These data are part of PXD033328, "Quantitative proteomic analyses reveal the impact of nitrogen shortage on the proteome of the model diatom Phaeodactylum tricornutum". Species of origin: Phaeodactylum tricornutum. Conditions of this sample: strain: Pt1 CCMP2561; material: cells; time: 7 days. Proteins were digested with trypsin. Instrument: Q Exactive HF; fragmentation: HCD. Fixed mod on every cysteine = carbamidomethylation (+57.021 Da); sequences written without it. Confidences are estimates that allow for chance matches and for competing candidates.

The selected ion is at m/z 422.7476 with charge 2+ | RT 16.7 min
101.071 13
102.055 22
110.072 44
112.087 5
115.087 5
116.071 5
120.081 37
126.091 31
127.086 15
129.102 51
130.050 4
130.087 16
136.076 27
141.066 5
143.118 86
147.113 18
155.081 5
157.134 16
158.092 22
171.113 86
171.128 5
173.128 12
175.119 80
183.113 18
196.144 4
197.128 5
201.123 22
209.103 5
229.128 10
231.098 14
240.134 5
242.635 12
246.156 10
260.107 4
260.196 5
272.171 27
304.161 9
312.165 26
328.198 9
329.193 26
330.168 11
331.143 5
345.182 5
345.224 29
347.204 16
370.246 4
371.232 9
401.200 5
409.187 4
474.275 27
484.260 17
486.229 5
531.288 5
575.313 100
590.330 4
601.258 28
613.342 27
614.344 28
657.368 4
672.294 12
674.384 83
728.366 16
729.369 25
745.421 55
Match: VAVTEVAR (confidence 99%)
Mods: none; Calculated mass: 843.4814 Da; Bond coverage: 7 of 7; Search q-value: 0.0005; From protein: FAD/NAD(P)-binding domain-containing protein (PTTT1_LOCUS10621, A0A8J9SYC5); Protein positions: 38-45; Measured neutral mass: 843.481 Da
Assignments:
m/z 102.055: immonium E
m/z 112.087: immonium R-NH3
m/z 143.118: a2
m/z 158.092: y1-NH3
m/z 171.113: b2
m/z 173.128: int(VT-CO)
m/z 175.119: y1
m/z 183.113: int(VT-H2O)
m/z 201.123: int(VT)
m/z 229.128: y2-NH3
m/z 231.098: int(TE)
m/z 246.156: y2
m/z 328.198: y3-NH3
m/z 330.168: int(VTE)
m/z 345.224: y3
m/z 371.232: b4
m/z 401.200: int(AVTE)
m/z 575.313: y5
m/z 674.384: y6
m/z 745.421: y7